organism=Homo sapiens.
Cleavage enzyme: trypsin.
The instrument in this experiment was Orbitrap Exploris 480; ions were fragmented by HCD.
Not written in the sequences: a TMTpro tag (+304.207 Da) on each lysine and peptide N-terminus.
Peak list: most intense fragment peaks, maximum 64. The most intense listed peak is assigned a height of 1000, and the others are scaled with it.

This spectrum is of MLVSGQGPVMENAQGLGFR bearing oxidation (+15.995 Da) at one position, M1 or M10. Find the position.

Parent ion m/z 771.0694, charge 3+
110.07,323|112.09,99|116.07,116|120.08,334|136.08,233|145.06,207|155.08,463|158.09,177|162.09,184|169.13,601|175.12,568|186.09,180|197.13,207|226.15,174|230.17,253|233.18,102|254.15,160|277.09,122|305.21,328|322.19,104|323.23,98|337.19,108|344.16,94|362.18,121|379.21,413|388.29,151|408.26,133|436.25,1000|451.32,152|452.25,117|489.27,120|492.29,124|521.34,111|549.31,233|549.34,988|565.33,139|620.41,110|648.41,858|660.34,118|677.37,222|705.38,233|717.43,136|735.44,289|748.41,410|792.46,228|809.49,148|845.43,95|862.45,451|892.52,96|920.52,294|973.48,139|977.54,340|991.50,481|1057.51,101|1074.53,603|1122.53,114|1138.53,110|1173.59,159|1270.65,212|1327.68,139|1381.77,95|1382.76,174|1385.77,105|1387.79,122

The modification lies on M10, hence MLVSGQGPVM(+15.99)ENAQGLGFR. Modification at M10 explains b1 at 436.25, b2 at 549.34 and b3 at 648.41; modification at M1 does not.

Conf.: 99%
Peak identities: 112.09 [immonium R-NH3], 120.08 [immonium F], 145.06 [SG internal], 155.08 [GP internal], 158.09 [y1-NH3], 169.13 [PV-CO internal], 175.12 [y1], 186.09 [GQ internal], 197.13 [PV internal], 254.15 [GPV internal], 277.09 [M(+15.99)E internal], 305.21 [tag ion], 322.19 [y2], 344.16 [PVM(+15.99) internal], 362.18 [y3-NH3], 379.21 [y3], 408.26 [a1], 436.25 [b1], 492.29 [y4], 521.34 [a2], 549.31 [y5], 549.34 [b2], 620.41 [a3], 648.41 [b3], 660.34 [y6-NH3], 677.37 [y6], 717.43 [b4-H2O], 735.44 [b4], 748.41 [y7], 792.46 [b5], 845.43 [y8-NH3], 862.45 [y8], 892.52 [a6], 920.52 [b6], 973.48 [y9-H2O], 977.54 [b7], 991.50 [y9], 1074.53 [y10-CH4SO], 1138.53 [y10], 1270.65 [y12-CH4SO], 1327.68 [y13-CH4SO]